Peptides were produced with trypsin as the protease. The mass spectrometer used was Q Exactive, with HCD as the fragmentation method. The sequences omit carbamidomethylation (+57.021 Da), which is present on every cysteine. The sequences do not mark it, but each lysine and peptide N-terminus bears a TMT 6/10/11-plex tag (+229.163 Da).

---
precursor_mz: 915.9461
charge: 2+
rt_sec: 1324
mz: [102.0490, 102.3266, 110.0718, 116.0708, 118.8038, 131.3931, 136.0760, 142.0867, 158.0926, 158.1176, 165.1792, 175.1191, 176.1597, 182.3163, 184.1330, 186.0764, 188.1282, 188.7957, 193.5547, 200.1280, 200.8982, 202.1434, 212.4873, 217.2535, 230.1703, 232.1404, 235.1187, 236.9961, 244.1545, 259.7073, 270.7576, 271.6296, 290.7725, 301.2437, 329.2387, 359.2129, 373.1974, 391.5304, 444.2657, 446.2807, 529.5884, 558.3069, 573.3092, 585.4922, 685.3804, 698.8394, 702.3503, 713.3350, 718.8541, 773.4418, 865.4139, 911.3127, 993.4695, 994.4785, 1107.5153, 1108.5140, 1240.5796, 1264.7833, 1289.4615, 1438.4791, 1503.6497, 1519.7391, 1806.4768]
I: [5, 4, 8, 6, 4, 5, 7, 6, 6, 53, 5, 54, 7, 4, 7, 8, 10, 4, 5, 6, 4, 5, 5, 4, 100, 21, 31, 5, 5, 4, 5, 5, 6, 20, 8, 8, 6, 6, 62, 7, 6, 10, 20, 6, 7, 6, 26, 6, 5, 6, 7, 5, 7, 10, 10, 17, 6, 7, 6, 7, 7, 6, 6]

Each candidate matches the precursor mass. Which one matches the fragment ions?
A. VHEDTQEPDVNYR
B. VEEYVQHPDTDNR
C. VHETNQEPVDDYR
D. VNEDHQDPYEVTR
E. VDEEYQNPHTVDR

Answer: E

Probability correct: 99%
Identified fragments: {"230.1703": "intact tag", "444.2657": "b2", "175.1191": "y1", "702.3503": "b4", "301.2437": "a1", "573.3092": "b3", "1107.5153": "b7", "110.0718": "imm(H)", "329.2387": "b1", "993.4695": "b6", "865.4139": "b5", "136.0760": "imm(Y)", "158.0926": "y1-NH3", "713.3350": "b10-NH3++", "1240.5796": "y10-H2O"}